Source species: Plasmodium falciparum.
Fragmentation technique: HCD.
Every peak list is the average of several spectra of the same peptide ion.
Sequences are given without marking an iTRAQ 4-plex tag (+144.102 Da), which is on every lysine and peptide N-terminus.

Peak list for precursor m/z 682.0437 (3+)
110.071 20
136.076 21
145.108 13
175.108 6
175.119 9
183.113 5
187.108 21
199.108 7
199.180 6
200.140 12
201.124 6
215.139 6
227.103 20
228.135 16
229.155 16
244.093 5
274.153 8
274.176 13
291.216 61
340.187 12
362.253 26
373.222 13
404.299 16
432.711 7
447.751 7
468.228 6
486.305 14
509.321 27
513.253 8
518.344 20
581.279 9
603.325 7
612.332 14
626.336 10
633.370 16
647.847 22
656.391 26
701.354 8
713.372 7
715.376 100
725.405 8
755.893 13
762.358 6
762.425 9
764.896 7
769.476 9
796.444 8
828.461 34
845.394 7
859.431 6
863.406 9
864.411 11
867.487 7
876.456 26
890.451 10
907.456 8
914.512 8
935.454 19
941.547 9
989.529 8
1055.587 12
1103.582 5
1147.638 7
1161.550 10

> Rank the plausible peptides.
EVLNDILNINEDNIK
Est. probability: 99%

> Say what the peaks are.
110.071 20 unassigned
136.076 21 unassigned
145.108 13 intact tag
175.108 6 unassigned
175.119 9 unassigned
183.113 5 unassigned
187.108 21 unassigned
199.108 7 unassigned
199.180 6 unassigned
200.140 12 internal LN-CO
201.124 6 unassigned
215.139 6 unassigned
227.103 20 unassigned
228.135 16 internal LN
229.155 16 unassigned
244.093 5 internal NE
274.153 8 b1
274.176 13 unassigned
291.216 61 y1
340.187 12 unassigned
362.253 26 unassigned
373.222 13 b2
404.299 16 y2
432.711 7 unassigned
447.751 7 unassigned
468.228 6 unassigned
486.305 14 b3
509.321 27 unassigned
513.253 8 unassigned
518.344 20 y3
581.279 9 unassigned
603.325 7 unassigned
612.332 14 unassigned
626.336 10 unassigned
633.370 16 y4
647.847 22 unassigned
656.391 26 unassigned
701.354 8 unassigned
713.372 7 unassigned
715.376 100 b5
725.405 8 unassigned
755.893 13 unassigned
762.358 6 unassigned
762.425 9 unassigned
764.896 7 unassigned
769.476 9 unassigned
796.444 8 unassigned
828.461 34 b6
845.394 7 unassigned
859.431 6 y6-NH3
863.406 9 unassigned
864.411 11 unassigned
867.487 7 unassigned
876.456 26 y6
890.451 10 unassigned
907.456 8 unassigned
914.512 8 unassigned
935.454 19 unassigned
941.547 9 b7
989.529 8 unassigned
1055.587 12 b8
1103.582 5 y8
1147.638 7 unassigned
1161.550 10 unassigned

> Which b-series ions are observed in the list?
b1, b2, b3, b5, b6, b7 and b8.

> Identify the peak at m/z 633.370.
m/z 633.370, ion y4, the last 4 residues (DNIK), charge 1+.

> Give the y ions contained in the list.
y1, y2, y3, y4, y6 and y8.